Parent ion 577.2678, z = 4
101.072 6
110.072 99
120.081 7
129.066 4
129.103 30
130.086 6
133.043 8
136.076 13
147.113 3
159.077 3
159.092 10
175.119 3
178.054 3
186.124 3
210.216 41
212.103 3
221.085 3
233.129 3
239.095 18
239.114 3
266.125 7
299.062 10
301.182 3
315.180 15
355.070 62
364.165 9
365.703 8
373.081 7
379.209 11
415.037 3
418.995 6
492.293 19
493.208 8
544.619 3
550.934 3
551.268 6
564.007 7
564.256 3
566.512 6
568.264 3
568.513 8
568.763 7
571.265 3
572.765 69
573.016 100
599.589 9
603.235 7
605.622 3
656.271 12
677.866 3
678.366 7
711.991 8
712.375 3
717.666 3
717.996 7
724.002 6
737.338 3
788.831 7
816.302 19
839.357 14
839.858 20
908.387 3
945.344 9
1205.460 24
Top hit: HQIIHTGWKPYEC(+57.02)YEC(+57.02)GK
Chance of being right: 99%
Other possibilities: none
PTMs: carbamidomethylation on C13 and carbamidomethylation on C16
Formula: C103H148N28O29S2
Precursor error: +0.5 ppm
Bond coverage: 12 of 17
Precursor neutral mass: 2305.042 Da
Peak annotations: 147.113 y1, 364.165 y3, 493.208 y4, 656.271 y5, 816.302 y6, 945.344 y7, 1205.460 y9, 603.235 y9^2, 788.831 y12^2, 839.357 y13^2, 266.125 b2, 379.209 b3, 492.293 b4, 315.180 b5^2, 365.703 b6^2, 550.934 b13^3, 129.103 y1-H2O, 130.086 y1-NH3, 186.124 y2-H2O, 572.765 parent-H2O^4, 573.016 parent-NH3^4, 159.077 internal TG, 239.114 internal HT, 101.072 imm(Q), 110.072 imm(H), 133.043 imm(C(cam)), 136.076 imm(Y), 159.092 imm(W), 839.858 y13^2 13C

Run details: The specimen is from Homo sapiens. Sample details: strain: U2OS; material: cells; method: Q Exactive HF; fraction: F4. Proteolytic enzyme: trypsin. The spectra were recorded with HCD fragmentation.